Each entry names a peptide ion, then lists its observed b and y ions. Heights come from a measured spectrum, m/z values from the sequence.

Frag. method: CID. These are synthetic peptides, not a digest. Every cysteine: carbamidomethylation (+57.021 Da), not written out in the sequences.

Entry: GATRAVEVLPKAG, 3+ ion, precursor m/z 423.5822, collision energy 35
-----
129.066:400 "b2"
186.616:300 "y4^2"
229.130:200 "b5^2"
230.114:200 "b3"
243.158:600 "y5^2"
275.171:100 "y3"
278.664:700 "b6^2"
292.692:1300 "y6^2"
343.185:1700 "b7^2"
357.213:1000 "y7^2"
372.224:10000 "y4"
386.215:600 "b4"
392.719:3501 "b8^2"
406.747:300 "y8^2"
442.266:100 "y9^2"
449.261:6099 "b9^2"
457.252:200 "b5"
485.308:1899 "y5"
497.788:300 "b10^2"
520.317:1000 "y10^2"
556.320:1300 "b6"
561.835:1400 "b11^2"
570.840:2000 "y11^2"
584.377:1700 "y6"
597.354:400 "b12^2"
685.363:1100 "b7"
713.419:1899 "y7"
784.431:1300 "b8"
-----

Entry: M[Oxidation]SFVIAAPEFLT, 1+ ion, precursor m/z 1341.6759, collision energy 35
-----
594.296:300 "b5"
606.313:3501 "y5"
665.333:500 "b6"
677.350:1899 "y6"
736.370:3301 "b7"
748.388:1000 "y7"
861.472:700 "y8"
960.540:300 "y9"
962.465:500 "b9"
1107.609:100 "y10"
1109.534:4099 "b10"
1194.641:500 "y11"
1222.618:10000 "b11"
-----

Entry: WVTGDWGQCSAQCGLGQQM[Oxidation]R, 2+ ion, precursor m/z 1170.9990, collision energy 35
-----
450.213:1300 "y3"
559.251:1200 "b5"
578.271:800 "y4"
626.282:200 "y11^2"
635.293:7002 "y5"
706.297:200 "y12^2"
745.330:1400 "b6"
748.377:1000 "y6"
770.327:400 "y13^2"
798.837:400 "y14^2"
802.352:600 "b7"
805.398:5498 "y7"
891.877:4500 "y15^2"
930.410:1700 "b8"
949.391:700 "y16^2"
965.429:9302 "y8"
977.901:2900 "y17^2"
1028.425:10000 "y18^2"
1077.959:600 "y19^2"
1090.441:1700 "b9"
1093.488:6802 "y9"
1177.473:200 "b10"
1248.510:1500 "b11"
1251.557:5498 "y11"
1376.569:2600 "b12"
1411.588:6201 "y12"
1536.599:1500 "b13"
1539.646:1500 "y13"
1593.621:400 "b14"
1596.668:5898 "y14"
1706.705:3101 "b15"
1763.726:400 "b16"
1782.747:2600 "y15"
1891.785:1000 "b17"
1897.774:400 "y16"
1954.795:200 "y17"
-----

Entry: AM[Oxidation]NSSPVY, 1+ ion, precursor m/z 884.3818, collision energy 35
-----
281.150:100 "y2"
333.123:800 "b3"
378.202:3999 "y3"
420.155:400 "b4"
465.234:1700 "y4"
507.187:5000 "b5"
552.266:200 "y5"
604.240:700 "b6"
666.309:1100 "y6"
703.308:10000 "b7"
-----